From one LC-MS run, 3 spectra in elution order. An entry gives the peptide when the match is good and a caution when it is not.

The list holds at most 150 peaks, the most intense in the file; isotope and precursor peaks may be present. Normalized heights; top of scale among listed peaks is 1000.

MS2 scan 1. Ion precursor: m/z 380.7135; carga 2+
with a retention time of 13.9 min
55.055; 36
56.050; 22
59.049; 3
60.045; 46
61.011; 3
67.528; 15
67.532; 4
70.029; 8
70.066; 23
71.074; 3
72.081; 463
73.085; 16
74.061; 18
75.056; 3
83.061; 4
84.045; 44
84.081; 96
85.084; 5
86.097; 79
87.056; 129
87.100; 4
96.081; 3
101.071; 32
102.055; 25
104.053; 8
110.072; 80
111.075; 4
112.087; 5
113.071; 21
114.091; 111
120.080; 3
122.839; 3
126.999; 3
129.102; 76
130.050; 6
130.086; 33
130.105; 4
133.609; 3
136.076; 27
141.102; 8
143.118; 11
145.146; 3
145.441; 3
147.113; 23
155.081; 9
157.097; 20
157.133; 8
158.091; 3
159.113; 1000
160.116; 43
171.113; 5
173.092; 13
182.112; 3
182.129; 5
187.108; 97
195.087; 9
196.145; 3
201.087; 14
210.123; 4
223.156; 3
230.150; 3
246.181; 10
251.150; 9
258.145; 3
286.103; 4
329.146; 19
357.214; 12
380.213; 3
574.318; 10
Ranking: no reliable match

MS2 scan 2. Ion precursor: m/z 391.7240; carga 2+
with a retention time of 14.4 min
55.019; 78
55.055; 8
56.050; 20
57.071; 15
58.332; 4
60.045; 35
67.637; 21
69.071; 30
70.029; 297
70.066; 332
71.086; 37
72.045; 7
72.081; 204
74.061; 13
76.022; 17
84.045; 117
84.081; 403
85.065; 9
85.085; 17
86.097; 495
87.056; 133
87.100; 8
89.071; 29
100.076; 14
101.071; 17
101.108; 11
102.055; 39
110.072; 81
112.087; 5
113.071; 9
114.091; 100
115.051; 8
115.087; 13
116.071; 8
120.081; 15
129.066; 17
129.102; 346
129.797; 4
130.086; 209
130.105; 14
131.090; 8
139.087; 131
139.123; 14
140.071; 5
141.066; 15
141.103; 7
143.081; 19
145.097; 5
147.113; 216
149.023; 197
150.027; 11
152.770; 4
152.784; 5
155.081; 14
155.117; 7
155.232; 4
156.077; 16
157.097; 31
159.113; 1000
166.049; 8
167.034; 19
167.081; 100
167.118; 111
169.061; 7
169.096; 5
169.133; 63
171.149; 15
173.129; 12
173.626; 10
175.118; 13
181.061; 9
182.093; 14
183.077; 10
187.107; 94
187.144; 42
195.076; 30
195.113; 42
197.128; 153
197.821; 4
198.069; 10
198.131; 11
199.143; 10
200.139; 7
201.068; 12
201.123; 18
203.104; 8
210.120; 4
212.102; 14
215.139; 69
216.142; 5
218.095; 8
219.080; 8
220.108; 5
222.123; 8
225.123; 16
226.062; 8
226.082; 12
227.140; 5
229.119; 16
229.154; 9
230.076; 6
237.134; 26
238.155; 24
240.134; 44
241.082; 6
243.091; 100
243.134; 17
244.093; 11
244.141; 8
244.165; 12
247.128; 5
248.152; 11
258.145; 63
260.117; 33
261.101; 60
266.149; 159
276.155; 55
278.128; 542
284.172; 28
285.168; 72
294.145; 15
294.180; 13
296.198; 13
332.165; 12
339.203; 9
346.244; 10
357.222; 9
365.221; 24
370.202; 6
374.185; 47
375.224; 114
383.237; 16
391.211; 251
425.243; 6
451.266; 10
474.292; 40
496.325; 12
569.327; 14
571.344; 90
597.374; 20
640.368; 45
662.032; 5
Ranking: no reliable match

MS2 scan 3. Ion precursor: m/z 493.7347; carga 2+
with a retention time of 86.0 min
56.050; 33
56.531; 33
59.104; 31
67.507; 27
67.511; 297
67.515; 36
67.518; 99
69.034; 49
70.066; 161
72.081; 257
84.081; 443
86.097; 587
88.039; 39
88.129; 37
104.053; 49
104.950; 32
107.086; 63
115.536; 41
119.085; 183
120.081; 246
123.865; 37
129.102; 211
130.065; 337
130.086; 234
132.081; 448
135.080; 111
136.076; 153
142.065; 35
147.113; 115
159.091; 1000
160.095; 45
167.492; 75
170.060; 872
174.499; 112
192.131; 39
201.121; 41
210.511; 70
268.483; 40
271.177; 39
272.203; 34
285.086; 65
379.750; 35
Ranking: unknown

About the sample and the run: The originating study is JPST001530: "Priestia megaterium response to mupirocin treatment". Source species: Priestia megaterium NBRC 15308 = ATCC 14581. Cleavage enzyme: trypsin. Instrument of acquisition: Q Exactive.